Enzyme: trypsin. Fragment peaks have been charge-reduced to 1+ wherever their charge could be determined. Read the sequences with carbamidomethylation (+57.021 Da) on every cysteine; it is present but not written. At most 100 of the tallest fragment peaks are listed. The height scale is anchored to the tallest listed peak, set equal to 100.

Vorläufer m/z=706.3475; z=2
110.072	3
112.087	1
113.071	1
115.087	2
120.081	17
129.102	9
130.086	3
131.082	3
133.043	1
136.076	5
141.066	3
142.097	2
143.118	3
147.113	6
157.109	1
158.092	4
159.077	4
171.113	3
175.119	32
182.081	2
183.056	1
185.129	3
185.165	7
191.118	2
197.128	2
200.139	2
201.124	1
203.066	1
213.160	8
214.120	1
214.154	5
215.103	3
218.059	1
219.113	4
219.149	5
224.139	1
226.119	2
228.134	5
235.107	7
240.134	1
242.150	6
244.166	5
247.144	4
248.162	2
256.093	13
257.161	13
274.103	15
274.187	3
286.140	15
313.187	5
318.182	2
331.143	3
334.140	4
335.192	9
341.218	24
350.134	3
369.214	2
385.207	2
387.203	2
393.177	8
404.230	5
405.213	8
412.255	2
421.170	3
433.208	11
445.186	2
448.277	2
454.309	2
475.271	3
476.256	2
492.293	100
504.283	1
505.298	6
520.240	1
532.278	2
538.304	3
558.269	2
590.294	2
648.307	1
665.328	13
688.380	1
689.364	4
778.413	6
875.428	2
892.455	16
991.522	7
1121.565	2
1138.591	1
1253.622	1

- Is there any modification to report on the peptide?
  No modifications to list.

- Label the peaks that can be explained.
  y1 (147.113); y2 (248.162); y3 (335.192); y4 (448.277); y5 (505.298); y6 (665.328); y7 (778.413); y8 (892.455); y9 (991.522); y10 (1138.591); y11 (1253.622); b2 (159.077); b3 (274.103); b4 (421.170); b5 (520.240); y1-18 (129.102); y1-17 (130.086); y6-17 (648.307); y8-17 (875.428); y10-17 (1121.565); b2-18 (141.066); b3-18 (256.093); a2 (131.082); a4 (393.177); ICG internal (331.143); SDF internal (350.134); NICG internal (445.186); Imm-F (120.081); Imm-C(cam) (133.043)

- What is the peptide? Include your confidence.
  ASDFVNICGLSTK
Reliability: 99%

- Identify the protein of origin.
  5'-3' exoribonuclease (LOC118275454, A0A9R0EP69, Spodoptera frugiperda), residues 563 to 575 (shared; other genes: 2).